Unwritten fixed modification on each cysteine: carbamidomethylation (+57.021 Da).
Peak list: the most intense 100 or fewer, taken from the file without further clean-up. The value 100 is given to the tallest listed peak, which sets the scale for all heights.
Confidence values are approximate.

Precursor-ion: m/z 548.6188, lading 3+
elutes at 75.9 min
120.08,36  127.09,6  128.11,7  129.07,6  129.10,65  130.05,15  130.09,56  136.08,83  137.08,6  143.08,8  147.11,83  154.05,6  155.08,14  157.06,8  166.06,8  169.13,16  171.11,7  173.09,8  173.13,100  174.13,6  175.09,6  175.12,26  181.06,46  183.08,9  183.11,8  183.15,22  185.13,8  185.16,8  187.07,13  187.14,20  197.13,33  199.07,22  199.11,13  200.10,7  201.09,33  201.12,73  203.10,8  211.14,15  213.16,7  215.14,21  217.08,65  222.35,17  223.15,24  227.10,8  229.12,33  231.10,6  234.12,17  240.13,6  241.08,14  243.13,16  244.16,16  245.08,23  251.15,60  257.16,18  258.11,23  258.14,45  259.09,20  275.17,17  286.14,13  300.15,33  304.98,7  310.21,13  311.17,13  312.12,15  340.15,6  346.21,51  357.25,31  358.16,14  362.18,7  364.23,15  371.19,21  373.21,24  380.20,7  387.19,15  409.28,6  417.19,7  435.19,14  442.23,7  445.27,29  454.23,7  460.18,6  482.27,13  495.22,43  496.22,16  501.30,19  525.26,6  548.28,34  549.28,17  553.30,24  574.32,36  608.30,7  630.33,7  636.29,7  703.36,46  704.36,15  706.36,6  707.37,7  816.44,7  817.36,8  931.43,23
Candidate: TVADLAAADLEEVAQK
Estimated probability: 99%
Mods: none
Chemical formula: C70H118N18O27
Mass error: -4.1 ppm
Intensity explained: 39%
Cleavages seen: 9 of 15
Observed mass: 1642.835 Da
Order not shown by the fragments: T1-V2, A3-D4, L5-D9
Ions assigned:
- y1-H2O, 129.10
- y1-NH3, 130.09
- y1, 147.11
- a2, 173.13
- a2 M+1, 174.13
- b2-H2O, 183.11
- b2, 201.12
- a3, 244.16
- y2-H2O, 257.16
- int AAD, 258.11
- y2-NH3, 258.14
- y2, 275.17
- int ADL, 300.15
- int DLE-H2O, 340.15
- y3, 346.21
- int DLE, 358.16
- int ADLA, 371.19
- b4, 387.19
- y4, 445.27
- b6-H2O, 553.30
- y5, 574.32
- y6, 703.36
- y6 M+1, 704.36
- y7, 816.44

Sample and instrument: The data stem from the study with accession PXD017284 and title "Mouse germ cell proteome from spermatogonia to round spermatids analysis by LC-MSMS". The sample derives from Mus musculus. The sample: material: male germ cells; fraction: fraction 1. The proteins underwent trypsin digestion. Instrument used: Q Exactive HF. Fragmentation used: HCD.